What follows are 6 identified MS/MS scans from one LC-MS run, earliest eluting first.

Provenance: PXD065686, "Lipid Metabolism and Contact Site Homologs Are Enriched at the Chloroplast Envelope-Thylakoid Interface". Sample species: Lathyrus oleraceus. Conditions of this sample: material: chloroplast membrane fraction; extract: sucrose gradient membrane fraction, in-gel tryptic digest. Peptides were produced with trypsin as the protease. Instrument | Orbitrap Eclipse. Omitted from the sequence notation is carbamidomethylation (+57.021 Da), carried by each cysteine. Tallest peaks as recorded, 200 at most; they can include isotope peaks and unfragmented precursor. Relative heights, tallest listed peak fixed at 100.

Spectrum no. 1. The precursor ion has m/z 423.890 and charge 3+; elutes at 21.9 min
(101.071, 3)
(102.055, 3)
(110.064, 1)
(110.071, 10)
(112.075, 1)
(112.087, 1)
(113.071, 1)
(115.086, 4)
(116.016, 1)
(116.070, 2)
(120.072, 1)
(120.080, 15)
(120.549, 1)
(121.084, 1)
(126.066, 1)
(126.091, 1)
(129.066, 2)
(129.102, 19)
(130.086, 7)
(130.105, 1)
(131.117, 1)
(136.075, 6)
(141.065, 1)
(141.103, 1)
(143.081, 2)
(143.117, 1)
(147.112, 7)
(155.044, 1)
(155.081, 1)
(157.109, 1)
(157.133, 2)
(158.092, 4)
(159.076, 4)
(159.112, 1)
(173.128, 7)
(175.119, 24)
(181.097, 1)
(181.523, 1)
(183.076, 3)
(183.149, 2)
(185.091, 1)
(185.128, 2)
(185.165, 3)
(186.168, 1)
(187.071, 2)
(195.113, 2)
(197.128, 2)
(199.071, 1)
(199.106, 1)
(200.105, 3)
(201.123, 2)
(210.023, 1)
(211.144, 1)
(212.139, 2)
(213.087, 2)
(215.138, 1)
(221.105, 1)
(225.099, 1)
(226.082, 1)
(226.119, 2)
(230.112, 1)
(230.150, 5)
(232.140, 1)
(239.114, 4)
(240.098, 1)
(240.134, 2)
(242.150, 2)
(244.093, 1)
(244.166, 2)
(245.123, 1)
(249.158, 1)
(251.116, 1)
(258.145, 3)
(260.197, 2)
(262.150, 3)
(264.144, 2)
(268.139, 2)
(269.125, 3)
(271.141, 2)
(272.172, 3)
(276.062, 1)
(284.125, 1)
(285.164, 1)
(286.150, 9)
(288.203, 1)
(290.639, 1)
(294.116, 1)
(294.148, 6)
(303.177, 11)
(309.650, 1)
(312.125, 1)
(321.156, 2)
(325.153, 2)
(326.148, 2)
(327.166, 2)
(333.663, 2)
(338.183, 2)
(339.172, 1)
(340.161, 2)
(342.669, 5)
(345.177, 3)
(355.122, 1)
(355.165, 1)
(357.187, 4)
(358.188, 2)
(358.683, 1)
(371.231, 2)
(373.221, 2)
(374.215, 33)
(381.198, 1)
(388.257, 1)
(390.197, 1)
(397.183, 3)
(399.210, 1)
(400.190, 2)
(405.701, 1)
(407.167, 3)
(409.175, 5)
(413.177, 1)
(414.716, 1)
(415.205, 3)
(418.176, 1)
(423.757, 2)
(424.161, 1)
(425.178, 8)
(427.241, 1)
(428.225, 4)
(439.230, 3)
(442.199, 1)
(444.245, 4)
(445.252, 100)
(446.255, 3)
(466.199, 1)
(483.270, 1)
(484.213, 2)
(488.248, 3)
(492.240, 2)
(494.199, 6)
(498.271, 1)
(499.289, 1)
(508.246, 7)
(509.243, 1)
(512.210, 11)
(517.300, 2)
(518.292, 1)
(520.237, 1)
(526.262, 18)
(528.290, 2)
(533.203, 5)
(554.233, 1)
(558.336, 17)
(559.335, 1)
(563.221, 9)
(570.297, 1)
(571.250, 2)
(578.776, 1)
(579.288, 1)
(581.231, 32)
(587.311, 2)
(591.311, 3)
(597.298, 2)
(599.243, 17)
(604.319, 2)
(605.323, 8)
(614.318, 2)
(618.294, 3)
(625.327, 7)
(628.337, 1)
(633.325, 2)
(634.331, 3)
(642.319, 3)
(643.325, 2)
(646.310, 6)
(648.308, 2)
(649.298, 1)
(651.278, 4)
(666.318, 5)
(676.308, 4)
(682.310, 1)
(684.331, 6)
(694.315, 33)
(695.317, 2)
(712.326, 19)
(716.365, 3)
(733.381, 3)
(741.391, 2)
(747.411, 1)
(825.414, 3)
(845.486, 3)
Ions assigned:
  175.119 y_1 +R
  303.177 y_2 +Q
  374.215 y_3 +A
  445.252 y_4 +A
  558.336 y_5 +I
  845.486 y_8 +SSL
  187.071 b_2 +DA
  512.210 b_5 +THS
  599.243 b_6 +S
  712.326 b_7 +L
  825.414 b_8 +I
  157.109 y_1-H2O
  158.092 y_1-NH3
  286.150 y_2-NH3
  357.187 y_3-NH3
  427.241 y_4-H2O
  428.225 y_4-NH3
  407.167 b_4-H2O
  494.199 b_5-H2O
  581.231 b_6-H2O
  694.315 b_7-H2O
  159.076 a_2
  484.213 a_5
  571.250 a_6
  684.331 a_7
  115.086 internal-AA-CO
  143.081 internal-AA
  157.133 internal-IA-CO
  173.128 internal-SL-CO
  185.128 internal-IA
  200.105 internal-AQ
  201.123 internal-SL
  221.105 internal-TH-H2O
  225.099 internal-HS
  239.114 internal-TH
  271.141 internal-AAQ
  326.148 internal-THS
  397.183 internal-ATHS
  413.177 internal-THSS
  101.071 imm. Q
  110.071 imm. H
  112.087 imm. R-NH3
  358.188 y_3-NH3 isotope
  446.255 y_4 isotope
  559.335 y_5 isotope
  695.317 b_7-H2O isotope
Peptide call: DATHSSLIAAQR
Posterior probability: 99%
Calculated mass: 1268.6473 Da | Source protein: Uncharacterized protein (KIW84_064008, A0A9D4WBJ9)
Apparently also in the isolation window: IKENEFVDM(ox)K/3 at m/z 423.54, with y_1 147.112, y_2 294.148, b_3 371.231, y_3 409.175, y_4 508.246, b_5 614.318

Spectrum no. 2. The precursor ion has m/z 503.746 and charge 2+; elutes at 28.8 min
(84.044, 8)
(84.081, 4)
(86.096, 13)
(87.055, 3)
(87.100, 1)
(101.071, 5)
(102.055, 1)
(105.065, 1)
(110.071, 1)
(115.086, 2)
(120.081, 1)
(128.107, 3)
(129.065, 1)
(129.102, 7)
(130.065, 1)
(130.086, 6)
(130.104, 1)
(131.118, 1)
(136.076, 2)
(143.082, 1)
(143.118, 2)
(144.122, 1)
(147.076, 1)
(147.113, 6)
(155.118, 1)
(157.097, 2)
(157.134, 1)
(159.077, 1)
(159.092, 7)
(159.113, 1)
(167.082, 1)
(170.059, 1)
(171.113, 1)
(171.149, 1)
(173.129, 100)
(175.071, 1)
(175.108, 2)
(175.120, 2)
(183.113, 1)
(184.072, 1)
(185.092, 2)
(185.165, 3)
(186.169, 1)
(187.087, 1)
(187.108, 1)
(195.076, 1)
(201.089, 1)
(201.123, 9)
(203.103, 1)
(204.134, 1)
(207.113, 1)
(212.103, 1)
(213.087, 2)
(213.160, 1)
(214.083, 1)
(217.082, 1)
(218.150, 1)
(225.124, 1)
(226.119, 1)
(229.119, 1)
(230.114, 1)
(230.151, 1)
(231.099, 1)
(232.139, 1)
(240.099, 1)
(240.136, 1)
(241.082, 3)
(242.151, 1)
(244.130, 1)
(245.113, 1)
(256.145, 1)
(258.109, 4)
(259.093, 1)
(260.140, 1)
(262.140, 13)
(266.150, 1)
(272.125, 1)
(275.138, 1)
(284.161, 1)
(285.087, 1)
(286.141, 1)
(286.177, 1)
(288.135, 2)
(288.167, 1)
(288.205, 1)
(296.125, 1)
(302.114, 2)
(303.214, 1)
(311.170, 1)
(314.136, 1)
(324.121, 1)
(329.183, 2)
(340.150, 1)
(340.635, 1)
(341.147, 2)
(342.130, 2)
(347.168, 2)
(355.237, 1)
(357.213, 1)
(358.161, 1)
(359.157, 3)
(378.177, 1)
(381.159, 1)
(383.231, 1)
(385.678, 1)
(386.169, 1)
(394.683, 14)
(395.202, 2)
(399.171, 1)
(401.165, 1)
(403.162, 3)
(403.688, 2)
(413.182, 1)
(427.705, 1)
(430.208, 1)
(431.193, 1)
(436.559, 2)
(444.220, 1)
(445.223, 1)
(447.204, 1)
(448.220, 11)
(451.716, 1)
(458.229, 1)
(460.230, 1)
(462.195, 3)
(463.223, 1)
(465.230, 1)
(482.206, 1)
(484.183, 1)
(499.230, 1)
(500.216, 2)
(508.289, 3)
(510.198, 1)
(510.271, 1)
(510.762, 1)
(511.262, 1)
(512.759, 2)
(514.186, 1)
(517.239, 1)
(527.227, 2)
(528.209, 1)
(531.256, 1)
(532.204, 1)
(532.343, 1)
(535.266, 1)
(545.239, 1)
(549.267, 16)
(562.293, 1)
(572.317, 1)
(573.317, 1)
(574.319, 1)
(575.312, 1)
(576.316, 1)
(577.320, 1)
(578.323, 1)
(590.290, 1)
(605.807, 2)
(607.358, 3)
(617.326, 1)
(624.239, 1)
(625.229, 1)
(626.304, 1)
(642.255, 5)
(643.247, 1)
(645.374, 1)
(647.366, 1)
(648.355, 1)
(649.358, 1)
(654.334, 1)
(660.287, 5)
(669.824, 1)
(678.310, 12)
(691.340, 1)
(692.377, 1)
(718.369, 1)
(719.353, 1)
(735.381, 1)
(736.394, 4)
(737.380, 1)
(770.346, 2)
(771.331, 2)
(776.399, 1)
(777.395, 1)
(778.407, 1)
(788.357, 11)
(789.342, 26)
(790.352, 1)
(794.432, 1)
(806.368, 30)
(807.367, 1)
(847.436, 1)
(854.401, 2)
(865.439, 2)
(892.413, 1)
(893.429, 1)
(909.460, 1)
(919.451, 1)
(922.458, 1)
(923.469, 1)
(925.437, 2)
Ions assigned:
  147.113 y_1 +K
  262.140 y_2 +D
  448.220 y_3 +W
  549.267 y_4 +T
  275.138 y_4++
  678.310 y_5 +E
  806.368 y_6 +Q
  403.688 y_6++
  919.451 y_7 +I
  460.230 y_7++
  201.123 b_2 +SI
  329.183 b_3 +Q
  458.229 b_4 +E
  129.102 y_1-H2O
  130.086 y_1-NH3
  244.130 y_2-H2O
  245.113 y_2-NH3
  430.208 y_3-H2O
  431.193 y_3-NH3
  531.256 y_4-H2O
  788.357 y_6-H2O
  789.342 y_6-NH3
  394.683 y_6-H2O++
  451.716 y_7-NH3++
  183.113 b_2-H2O
  311.170 b_3-H2O
  173.129 a_2
  203.103 internal-ET-CO
  213.087 internal-ET-H2O
  230.114 internal-QE-CO
  231.099 internal-ET
  240.099 internal-QE-H2O
  242.151 internal-IQ
  258.109 internal-QE
  260.140 internal-TW-CO
  288.135 internal-TW
  302.114 internal-WD
  341.147 internal-QET-H2O
  359.157 internal-QET
  403.162 internal-TWD
  532.204 internal-ETWD
  545.239 internal-QETW
  84.044 imm. E-H2O
  84.081 imm. K-NH3
  86.096 imm. L/I
  101.071 imm. Q
  102.055 imm. E
  159.092 imm. W
  87.100 imm. L/I isotope
  130.104 y_1-H2O isotope
  790.352 y_6-NH3 isotope
  807.367 y_6 isotope
Peptide call: SIQETWDK
Posterior probability: 99%
Calculated mass: 1005.4767 Da | Source protein: Cyanobacterial aminoacyl-tRNA synthetase CAAD domain-containing protein (KIW84_045588, A0A9D4XJG1)
Apparently also in the isolation window: AAEEVIYGR/2 at m/z 504.26, with b_2 143.082, y_1 175.120, y_2 232.139, b_3 272.125, y_3 395.202, b_4 401.165, y_4 508.289, y_5 607.358, y_7 865.439

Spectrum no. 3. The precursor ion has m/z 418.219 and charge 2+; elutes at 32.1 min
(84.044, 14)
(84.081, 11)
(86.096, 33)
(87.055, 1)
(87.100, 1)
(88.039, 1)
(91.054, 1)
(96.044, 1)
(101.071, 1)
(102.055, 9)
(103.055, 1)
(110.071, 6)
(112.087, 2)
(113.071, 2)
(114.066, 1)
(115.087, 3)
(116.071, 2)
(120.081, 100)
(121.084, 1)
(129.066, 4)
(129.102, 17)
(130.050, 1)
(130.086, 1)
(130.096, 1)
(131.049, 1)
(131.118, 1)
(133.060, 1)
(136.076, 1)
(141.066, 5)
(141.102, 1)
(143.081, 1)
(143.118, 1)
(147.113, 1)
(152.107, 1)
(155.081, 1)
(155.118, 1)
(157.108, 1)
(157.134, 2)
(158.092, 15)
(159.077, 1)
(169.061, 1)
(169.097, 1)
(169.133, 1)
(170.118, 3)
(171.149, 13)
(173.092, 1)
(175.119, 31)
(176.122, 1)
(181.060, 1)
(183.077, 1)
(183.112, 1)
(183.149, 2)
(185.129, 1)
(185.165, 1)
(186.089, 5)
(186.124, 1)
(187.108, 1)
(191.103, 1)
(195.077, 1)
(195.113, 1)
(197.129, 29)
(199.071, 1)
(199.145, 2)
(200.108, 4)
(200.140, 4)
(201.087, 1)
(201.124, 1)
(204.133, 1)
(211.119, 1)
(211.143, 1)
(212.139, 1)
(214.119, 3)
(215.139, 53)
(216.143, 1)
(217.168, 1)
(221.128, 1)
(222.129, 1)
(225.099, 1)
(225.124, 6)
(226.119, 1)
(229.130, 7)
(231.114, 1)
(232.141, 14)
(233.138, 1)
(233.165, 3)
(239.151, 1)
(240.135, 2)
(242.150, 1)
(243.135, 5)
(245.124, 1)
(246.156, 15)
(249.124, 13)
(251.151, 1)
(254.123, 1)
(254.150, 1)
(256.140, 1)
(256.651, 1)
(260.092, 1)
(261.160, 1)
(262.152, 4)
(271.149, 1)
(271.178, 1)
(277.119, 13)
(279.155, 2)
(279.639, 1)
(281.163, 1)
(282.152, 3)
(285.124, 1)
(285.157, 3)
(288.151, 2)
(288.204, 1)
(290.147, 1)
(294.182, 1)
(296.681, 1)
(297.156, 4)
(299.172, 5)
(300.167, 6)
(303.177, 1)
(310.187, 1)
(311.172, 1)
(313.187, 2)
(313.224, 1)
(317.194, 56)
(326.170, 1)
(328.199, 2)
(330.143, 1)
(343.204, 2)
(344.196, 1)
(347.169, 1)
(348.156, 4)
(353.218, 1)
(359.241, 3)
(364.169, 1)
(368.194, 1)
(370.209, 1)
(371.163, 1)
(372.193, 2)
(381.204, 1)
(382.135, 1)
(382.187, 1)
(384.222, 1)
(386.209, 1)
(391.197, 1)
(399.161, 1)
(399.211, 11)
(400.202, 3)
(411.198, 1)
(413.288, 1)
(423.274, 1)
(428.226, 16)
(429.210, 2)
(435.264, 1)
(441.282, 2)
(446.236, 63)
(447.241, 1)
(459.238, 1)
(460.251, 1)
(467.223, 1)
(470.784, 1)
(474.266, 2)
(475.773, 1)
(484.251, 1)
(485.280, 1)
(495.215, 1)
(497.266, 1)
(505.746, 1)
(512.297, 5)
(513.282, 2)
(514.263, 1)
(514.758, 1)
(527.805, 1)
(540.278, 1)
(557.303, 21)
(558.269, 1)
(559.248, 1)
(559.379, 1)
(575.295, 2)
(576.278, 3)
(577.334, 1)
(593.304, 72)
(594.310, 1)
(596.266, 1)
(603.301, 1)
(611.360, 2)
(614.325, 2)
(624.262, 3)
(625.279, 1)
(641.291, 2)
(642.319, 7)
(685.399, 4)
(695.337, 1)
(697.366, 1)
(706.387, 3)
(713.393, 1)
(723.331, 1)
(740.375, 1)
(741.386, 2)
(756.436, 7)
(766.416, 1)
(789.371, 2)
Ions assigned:
  175.119 y_1 +R
  246.156 y_2 +A
  317.194 y_3 +A
  446.236 y_4 +E
  593.304 y_5 +F
  297.156 y_5++
  706.387 y_6 +L
  243.135 b_2 +EL
  157.108 y_1-H2O
  158.092 y_1-NH3
  229.130 y_2-NH3
  300.167 y_3-NH3
  428.226 y_4-H2O
  429.210 y_4-NH3
  575.295 y_5-H2O
  576.278 y_5-NH3
  288.151 y_5-H2O++
  225.124 b_2-H2O
  372.193 b_3-H2O
  102.055 a_1
  215.139 a_2
  115.087 internal-AA-CO
  143.081 internal-AA
  173.092 internal-EA-CO
  183.077 internal-EA-H2O
  201.087 internal-EA
  233.165 internal-LF-CO
  249.124 internal-FE-CO
  261.160 internal-LF
  277.119 internal-FE
  330.143 internal-FEA-H2O
  348.156 internal-FEA
  84.044 imm. E-H2O
  86.096 imm. L/I
  112.087 imm. R-NH3
  120.081 imm. F
  87.100 imm. L/I isotope
  121.084 imm. F isotope
  176.122 y_1 isotope
  216.143 a_2 isotope
  447.241 y_4 isotope
  594.310 y_5 isotope
Peptide call: ELFEAAR
Posterior probability: 99%
Calculated mass: 834.4236 Da | Source protein: NAD(P)-binding domain-containing protein (KIW84_022209, A0A9D4YBX7)
Apparently also in the isolation window: VVNALAKPIDGR/3 at m/z 418.25, with b_2 199.145, y_2 232.141, b_3 313.187, y_3 347.169, b_4 384.222, y_4 460.251, y_5 557.303, y_6 685.399, y_7 756.436

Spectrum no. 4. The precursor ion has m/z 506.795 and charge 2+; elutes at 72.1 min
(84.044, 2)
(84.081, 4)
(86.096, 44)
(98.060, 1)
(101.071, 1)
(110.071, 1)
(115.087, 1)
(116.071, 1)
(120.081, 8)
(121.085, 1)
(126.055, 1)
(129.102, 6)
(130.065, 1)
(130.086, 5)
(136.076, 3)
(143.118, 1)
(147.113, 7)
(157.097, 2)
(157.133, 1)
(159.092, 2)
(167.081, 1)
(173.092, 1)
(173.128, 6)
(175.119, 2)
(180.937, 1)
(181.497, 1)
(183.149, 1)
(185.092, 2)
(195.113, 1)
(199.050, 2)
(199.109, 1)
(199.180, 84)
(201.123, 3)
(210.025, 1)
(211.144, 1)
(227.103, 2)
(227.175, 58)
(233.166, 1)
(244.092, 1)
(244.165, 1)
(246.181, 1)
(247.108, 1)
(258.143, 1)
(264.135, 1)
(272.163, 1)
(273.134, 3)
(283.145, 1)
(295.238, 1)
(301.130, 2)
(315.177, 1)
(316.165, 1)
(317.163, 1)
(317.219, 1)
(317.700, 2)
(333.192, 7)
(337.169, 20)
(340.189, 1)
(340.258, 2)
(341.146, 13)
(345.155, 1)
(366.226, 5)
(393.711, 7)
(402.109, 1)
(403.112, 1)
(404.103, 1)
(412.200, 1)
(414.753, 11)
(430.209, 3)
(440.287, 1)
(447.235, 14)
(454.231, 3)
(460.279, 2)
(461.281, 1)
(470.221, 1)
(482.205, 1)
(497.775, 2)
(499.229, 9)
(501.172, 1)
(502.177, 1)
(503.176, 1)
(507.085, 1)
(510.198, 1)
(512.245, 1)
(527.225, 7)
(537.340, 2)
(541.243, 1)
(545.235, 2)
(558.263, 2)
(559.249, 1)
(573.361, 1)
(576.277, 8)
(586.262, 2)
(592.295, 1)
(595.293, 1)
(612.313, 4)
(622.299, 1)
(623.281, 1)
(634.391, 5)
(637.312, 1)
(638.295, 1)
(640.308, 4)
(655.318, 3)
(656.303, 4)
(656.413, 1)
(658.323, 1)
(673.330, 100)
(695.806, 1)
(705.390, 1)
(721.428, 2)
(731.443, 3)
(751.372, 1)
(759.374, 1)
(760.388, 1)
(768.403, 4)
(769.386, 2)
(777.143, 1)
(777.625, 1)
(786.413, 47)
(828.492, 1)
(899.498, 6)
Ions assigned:
  147.113 y_1 +K
  333.192 y_2 +W
  447.235 y_3 +N
  576.277 y_4 +E
  673.330 y_5 +P
  337.169 y_5++
  786.413 y_6 +L
  393.711 y_6++
  899.498 y_7 +L
  227.175 b_2 +LL
  340.258 b_3 +L
  129.102 y_1-H2O
  130.086 y_1-NH3
  316.165 y_2-NH3
  430.209 y_3-NH3
  558.263 y_4-H2O
  559.249 y_4-NH3
  655.318 y_5-H2O
  656.303 y_5-NH3
  768.403 y_6-H2O
  769.386 y_6-NH3
  199.180 a_2
  183.149 internal-LP-CO
  199.109 internal-PE-CO
  211.144 internal-LP
  227.103 internal-PE
  244.092 internal-EN
  273.134 internal-NW-CO
  301.130 internal-NW
  340.189 internal-LPE
  341.146 internal-PEN
  454.231 internal-LPEN
  527.225 internal-PENW
  84.044 imm. E-H2O
  84.081 imm. K-NH3
  86.096 imm. L/I
  159.092 imm. W
Peptide call: LLLPENWK
Posterior probability: 99%
Calculated mass: 1011.5753 Da

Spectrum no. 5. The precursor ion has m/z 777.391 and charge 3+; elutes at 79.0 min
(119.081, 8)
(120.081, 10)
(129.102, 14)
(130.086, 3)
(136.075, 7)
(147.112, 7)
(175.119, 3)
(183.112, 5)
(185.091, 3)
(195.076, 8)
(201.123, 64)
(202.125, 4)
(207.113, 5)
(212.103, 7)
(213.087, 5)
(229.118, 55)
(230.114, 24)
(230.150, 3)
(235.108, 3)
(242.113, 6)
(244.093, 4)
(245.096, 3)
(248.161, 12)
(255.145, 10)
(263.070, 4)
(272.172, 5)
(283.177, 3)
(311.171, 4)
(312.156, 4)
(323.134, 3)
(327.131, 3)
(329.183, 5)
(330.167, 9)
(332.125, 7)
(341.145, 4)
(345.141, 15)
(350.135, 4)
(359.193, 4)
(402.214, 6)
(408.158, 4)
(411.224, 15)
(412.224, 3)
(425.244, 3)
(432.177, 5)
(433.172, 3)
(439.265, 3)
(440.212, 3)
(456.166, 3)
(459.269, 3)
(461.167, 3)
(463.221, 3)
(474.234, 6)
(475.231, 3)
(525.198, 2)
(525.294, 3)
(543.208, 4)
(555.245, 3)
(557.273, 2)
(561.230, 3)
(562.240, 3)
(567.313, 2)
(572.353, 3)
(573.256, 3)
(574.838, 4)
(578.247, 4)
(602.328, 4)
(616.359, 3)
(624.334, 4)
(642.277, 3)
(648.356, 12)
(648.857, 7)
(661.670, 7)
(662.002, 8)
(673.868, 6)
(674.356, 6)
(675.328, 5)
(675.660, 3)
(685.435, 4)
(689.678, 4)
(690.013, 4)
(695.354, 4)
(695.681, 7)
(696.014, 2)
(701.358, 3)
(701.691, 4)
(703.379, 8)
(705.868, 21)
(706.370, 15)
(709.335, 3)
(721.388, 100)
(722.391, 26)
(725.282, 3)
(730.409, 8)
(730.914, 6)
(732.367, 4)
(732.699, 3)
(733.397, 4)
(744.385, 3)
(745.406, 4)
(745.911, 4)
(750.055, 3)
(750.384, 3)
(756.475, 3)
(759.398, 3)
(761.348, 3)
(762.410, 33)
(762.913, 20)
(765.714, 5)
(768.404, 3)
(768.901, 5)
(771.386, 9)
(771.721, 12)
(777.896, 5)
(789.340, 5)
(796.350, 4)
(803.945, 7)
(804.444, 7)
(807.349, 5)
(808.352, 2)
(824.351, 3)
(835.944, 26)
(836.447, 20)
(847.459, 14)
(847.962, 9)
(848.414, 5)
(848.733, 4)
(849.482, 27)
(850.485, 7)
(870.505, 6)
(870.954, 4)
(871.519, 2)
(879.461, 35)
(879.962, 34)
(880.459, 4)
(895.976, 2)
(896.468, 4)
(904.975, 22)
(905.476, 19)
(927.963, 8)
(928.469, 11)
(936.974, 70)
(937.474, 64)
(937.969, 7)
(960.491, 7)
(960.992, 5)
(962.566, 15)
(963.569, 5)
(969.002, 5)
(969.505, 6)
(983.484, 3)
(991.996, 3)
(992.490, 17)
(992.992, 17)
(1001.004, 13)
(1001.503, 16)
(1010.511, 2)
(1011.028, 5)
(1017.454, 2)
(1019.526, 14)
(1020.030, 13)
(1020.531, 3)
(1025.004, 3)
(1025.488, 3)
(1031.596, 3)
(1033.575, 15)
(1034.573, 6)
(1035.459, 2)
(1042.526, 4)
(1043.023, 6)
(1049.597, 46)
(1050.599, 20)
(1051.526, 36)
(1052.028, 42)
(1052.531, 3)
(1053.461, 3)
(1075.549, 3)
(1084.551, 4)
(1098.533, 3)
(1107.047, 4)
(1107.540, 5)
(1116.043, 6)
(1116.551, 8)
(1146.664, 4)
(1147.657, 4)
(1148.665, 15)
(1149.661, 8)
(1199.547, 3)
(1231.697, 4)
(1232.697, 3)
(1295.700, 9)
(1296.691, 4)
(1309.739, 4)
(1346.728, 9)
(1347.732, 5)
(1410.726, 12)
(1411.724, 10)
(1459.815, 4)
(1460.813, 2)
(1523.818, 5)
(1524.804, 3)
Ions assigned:
  147.112 y_1 +K
  248.161 y_2 +T
  411.224 y_3 +Y
  567.313 y_5 +GV
  624.334 y_6 +G
  721.388 y_7 +P
  849.482 y_8 +K
  425.244 y_8++
  962.566 y_9 +L
  1049.597 y_10 +S
  1148.665 y_11 +V
  574.838 y_11++
  1295.700 y_12 +M(ox)
  648.356 y_12++
  1410.726 y_13 +D
  705.868 y_13++
  1523.818 y_14 +L
  762.410 y_14++
  835.944 y_15++ +F
  879.461 y_16++ +S
  936.974 y_17++ +D
  1001.004 y_18++ +Q
  1051.526 y_19++ +T
  701.358 y_19+++
  1116.043 y_20++ +E
  229.118 b_2 +VE
  330.167 b_3 +T
  573.256 b_5 +QD
  807.349 b_7 +SF
  1035.459 b_9 +LD
  129.102 y_1-H2O
  130.086 y_1-NH3
  230.150 y_2-H2O
  703.379 y_7-H2O
  1031.596 y_10-H2O
  1231.697 y_12-CH4SO
  616.359 y_12-CH4SO++
  1346.728 y_13-CH4SO
  673.868 y_13-CH4SO++
  1459.815 y_14-CH4SO
  730.409 y_14-CH4SO++
  803.945 y_15-CH4SO++
  847.459 y_16-CH4SO++
  870.954 y_16-NH3++
  904.975 y_17-CH4SO++
  927.963 y_17-H2O++
  928.469 y_17-NH3++
  969.002 y_18-CH4SO++
  991.996 y_18-H2O++
  992.490 y_18-NH3++
  1019.526 y_19-CH4SO++
  1042.526 y_19-H2O++
  1107.047 y_20-H2O++
  312.156 b_3-H2O
  440.212 b_4-H2O
  555.245 b_5-H2O
  642.277 b_6-H2O
  789.340 b_7-H2O
  1017.454 b_9-H2O
  201.123 a_2
  771.386 prec-H2O+++
  207.113 internal-SF-CO
  212.103 internal-PGG
  230.114 internal-TQ
  235.108 internal-SF
  244.093 internal-QD
  263.070 internal-DM(ox)
  283.177 internal-KPG
  311.171 internal-PGGV
  327.131 internal-TQD-H2O
  332.125 internal-DSF-H2O
  345.141 internal-TQD
  350.135 internal-DSF
  463.221 internal-DSFL
  474.234 internal-PGGVY
  120.081 imm. F
  136.075 imm. Y
  202.125 a_2 isotope
  412.224 y_3 isotope
  648.857 y_12++ isotope
  701.691 y_19+++ isotope
  706.370 y_13++ isotope
  722.391 y_7 isotope
  730.914 y_14-CH4SO++ isotope
  762.913 y_14++ isotope
  771.721 prec-H2O+++ isotope
  804.444 y_15-CH4SO++ isotope
  808.352 b_7 isotope
  836.447 y_15++ isotope
  847.962 y_16-CH4SO++ isotope
  850.485 y_8 isotope
  879.962 y_16++ isotope
  880.459 y_16++ 2nd isotope
  905.476 y_17-CH4SO++ isotope
  937.474 y_17++ isotope
  937.969 y_17++ 2nd isotope
  963.569 y_9 isotope
  969.505 y_18-CH4SO++ isotope
  992.992 y_18-NH3++ isotope
  1001.503 y_18++ isotope
  1020.030 y_19-CH4SO++ isotope
  1020.531 y_19-CH4SO++ 2nd isotope
  1043.023 y_19-H2O++ isotope
  1050.599 y_10 isotope
  1052.028 y_19++ isotope
  1052.531 y_19++ 2nd isotope
  1107.540 y_20-H2O++ isotope
  1116.551 y_20++ isotope
  1149.661 y_11 isotope
  1232.697 y_12-CH4SO isotope
  1347.732 y_13-CH4SO isotope
  1411.724 y_13 isotope
  1460.813 y_14-CH4SO isotope
Peptide call: VETQDSFLDM(ox)VSLKPGGVYTK
Posterior probability: 99%
Calculated mass: 2329.1512 Da

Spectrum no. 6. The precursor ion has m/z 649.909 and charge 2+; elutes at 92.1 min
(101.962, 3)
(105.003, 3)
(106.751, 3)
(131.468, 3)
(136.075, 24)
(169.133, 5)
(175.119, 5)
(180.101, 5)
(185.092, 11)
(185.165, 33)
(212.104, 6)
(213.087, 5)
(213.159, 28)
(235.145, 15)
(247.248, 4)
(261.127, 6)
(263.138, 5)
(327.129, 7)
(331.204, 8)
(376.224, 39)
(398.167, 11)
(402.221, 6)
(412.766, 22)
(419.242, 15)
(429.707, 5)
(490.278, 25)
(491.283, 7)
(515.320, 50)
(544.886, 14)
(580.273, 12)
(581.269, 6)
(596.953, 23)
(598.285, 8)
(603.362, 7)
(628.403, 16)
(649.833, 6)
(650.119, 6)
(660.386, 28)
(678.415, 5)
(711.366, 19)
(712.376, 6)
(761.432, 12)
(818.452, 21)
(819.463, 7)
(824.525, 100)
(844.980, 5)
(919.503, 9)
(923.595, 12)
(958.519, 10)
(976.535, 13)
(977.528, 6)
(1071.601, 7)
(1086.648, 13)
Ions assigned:
  515.320 y_5
  628.403 y_6 +L
  824.525 y_8 +PV
  412.766 y_8++
  923.595 y_9 +V
  1086.648 y_10 +Y
  213.159 b_2 +LV
  376.224 b_3 +Y
  185.165 a_2
  235.145 internal-VY-CO
  263.138 internal-VY
  136.075 imm. Y
Peptide call: LVYVPVLPGLTK
Posterior probability: 90%
Calculated mass: 1297.8010 Da | Source protein: Alpha/beta hydrolase domain-containing protein wav2 (KIW84_040619, A0A9D4XAI6)
Apparently also in the isolation window: DPNATVIM(ox)LGTGTGIAPFR/3 at m/z 649.67, with y_1 175.119, b_2 213.087, b_3 327.129, b_4 398.167, y_3 419.242, y_4 490.278, b_6 598.285, y_5 603.362, y_6 660.386, b_7 711.366, y_7 761.432, y_8 818.452, y_9 919.503